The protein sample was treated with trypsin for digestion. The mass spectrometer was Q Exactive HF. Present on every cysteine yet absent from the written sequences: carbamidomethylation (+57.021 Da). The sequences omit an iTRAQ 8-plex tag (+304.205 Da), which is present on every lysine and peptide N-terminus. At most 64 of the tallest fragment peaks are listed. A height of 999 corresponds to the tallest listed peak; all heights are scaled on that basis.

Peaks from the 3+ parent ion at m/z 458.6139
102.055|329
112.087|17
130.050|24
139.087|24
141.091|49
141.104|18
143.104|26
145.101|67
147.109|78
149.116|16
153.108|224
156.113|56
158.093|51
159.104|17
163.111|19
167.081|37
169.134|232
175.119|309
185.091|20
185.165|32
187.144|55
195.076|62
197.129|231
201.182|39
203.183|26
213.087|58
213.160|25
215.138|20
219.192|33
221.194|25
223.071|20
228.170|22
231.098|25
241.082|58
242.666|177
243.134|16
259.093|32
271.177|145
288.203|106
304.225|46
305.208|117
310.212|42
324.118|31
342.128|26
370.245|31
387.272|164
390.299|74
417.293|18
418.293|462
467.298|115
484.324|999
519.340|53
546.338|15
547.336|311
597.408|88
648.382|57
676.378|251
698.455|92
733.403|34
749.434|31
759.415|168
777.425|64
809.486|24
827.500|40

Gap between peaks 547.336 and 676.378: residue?
The two peaks differ by 129.042; this matches glutamate (E), residue mass 129.043.

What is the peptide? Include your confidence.
LEETLPVIR - almost certain

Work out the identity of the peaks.
imm E = 102.055 | imm R-NH3 = 112.087 | y1-NH3 = 158.093 | internal PV-CO = 169.134 | y1 = 175.119 | internal VI-CO = 185.165 | internal TL-CO = 187.144 | internal PV = 197.129 | internal ET-H2O = 213.087 | internal VI = 213.160 | internal TL = 215.138 | internal ET = 231.098 | internal EE-H2O = 241.082 | y4²⁺ = 242.666 | internal EE = 259.093 | y2-NH3 = 271.177 | y2 = 288.203 | internal LPV = 310.212 | y3-NH3 = 370.245 | y3 = 387.272 | a1 = 390.299 | b1 = 418.293 | y4-NH3 = 467.298 | y4 = 484.324 | a2 = 519.340 | b2 = 547.336 | y5 = 597.408 | a3 = 648.382 | b3 = 676.378 | y6 = 698.455 | a4 = 749.434 | b4-H2O = 759.415 | b4 = 777.425 | y7-H2O = 809.486 | y7 = 827.500

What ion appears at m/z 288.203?
m/z 288.203 is labelled y2, which refers to the last 2 residues (IR), charge 1+.

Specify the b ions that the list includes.
b1, b2, b3 and b4.

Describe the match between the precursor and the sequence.
-2.5 ppm, based on a calculated m/z of 458.6150.